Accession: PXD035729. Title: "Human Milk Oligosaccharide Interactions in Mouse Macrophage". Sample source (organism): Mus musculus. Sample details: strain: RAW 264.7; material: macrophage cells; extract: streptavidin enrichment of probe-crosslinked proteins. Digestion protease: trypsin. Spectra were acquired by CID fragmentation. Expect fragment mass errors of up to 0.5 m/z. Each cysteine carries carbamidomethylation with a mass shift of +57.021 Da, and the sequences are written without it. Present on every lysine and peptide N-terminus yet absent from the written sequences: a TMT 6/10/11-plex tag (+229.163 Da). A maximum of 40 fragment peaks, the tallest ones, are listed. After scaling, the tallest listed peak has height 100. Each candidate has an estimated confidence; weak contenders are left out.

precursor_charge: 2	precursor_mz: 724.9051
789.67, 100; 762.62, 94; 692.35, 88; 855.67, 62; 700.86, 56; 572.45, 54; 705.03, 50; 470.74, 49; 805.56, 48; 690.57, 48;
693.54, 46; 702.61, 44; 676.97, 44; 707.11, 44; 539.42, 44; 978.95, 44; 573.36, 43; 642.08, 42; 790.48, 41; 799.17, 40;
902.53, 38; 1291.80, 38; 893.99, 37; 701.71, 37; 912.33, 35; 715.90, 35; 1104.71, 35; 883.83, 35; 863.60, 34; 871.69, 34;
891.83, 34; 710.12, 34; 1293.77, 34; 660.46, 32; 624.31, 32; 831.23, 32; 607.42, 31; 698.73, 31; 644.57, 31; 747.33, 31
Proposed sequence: DTTLSYYK
Estimated confidence: 98%
Chemical formula: C61[13C]8H107N11[15N]2O20
Theoretical neutral mass: 1447.7964 Da
Mass error: -0.5 ppm
Bonds covered: 5 of 7
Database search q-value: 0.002
Species: Mus musculus
Stretches of unproven order: Y7-K8
Fragment ions: 539.42 -> y2, 660.46 -> b4, 702.61 -> y3, 715.90 -> parent-H2O^2, 789.67 -> y4, 790.48 -> y4 iso1, 902.53 -> y5, 1104.71 -> y7